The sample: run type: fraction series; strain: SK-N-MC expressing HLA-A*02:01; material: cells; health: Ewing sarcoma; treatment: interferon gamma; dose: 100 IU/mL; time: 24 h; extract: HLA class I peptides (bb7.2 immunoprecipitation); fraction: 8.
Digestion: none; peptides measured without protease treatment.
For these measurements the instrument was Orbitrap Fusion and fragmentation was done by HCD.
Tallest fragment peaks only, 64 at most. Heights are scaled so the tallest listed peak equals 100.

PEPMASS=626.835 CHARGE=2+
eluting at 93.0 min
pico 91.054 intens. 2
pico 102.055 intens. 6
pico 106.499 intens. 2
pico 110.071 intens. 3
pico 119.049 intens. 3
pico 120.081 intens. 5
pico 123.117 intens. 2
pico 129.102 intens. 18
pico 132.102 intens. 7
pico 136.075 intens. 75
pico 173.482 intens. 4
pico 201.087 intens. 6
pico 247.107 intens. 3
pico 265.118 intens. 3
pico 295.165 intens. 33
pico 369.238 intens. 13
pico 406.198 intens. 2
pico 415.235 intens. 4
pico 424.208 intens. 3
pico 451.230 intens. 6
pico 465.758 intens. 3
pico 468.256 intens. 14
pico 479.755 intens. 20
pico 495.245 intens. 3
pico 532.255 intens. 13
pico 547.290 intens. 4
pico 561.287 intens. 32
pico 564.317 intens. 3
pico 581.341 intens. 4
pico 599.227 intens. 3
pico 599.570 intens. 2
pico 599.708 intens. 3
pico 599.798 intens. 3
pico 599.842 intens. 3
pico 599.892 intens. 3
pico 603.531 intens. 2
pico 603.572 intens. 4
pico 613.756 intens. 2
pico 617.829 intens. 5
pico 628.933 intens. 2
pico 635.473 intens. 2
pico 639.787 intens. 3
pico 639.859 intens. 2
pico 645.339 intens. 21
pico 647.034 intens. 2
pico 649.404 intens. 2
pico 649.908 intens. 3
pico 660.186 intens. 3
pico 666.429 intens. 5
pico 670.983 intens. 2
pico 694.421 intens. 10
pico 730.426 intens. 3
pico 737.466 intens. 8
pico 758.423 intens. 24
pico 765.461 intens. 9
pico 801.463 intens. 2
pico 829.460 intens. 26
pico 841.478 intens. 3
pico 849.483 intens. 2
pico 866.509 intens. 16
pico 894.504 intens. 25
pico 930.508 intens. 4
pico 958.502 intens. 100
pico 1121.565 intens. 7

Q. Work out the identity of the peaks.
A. Imm-E = 102.06, y1 = 132.10, Imm-Y = 136.08, AE internal = 201.09, y2 = 295.17, y3-18 = 406.20, b7^2+ = 415.24, y3 = 424.21, b4-64 = 468.26, b8^2+ = 479.76, y4 = 495.25, b4 = 532.26, b9^2+ = 561.29, b5-64 = 581.34, p-18^2+ = 617.83, b5 = 645.34, b6-64 = 694.42, a6 = 730.43, b6 = 758.42, b7-64 = 765.46, a7 = 801.46, b7 = 829.46, b8-64 = 894.50, a8 = 930.51, b8 = 958.50, b9 = 1121.57

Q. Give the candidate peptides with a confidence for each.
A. RM(ox)LDILAEYL
Conf.: confident, 99%
Runners-up: none

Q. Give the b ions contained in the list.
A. b4, b5, b6, b7, b8 and b9.

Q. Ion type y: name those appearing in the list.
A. y1, y2, y3 and y4.

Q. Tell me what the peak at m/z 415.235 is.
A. Identity of m/z 415.235: b7^2+ - the first 7 residues (RMLDILA), charge 2+.